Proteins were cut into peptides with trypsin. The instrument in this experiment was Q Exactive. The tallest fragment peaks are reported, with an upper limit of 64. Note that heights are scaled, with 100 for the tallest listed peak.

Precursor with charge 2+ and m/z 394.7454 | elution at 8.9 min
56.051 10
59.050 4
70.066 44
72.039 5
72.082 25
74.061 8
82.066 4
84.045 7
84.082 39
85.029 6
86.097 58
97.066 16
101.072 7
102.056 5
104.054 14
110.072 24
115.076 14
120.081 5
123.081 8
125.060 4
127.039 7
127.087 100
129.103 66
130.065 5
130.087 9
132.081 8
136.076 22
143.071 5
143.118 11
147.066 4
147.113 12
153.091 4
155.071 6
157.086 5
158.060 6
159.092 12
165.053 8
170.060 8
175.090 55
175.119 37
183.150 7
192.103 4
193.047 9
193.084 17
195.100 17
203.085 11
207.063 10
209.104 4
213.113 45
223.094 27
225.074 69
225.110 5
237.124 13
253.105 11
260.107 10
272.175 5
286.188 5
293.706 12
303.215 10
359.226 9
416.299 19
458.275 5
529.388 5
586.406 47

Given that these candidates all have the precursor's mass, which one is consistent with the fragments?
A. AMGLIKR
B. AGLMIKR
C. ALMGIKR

Option A: AMGLIKR. Matches (b and y ions) = 9 for A, 4 for B and 4 for C.

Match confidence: 99%
Peak identities:
ion	m/z
imm. L/I	86.097
a2	175.090
y5	586.406
imm. K-NH3	84.082
y1	175.119
y3	416.299
imm. M	104.054
y5^2+	293.706
b2	203.085
b3	260.107
y2	303.215
y6^2+	359.226
y4	529.388
y2-NH3	286.188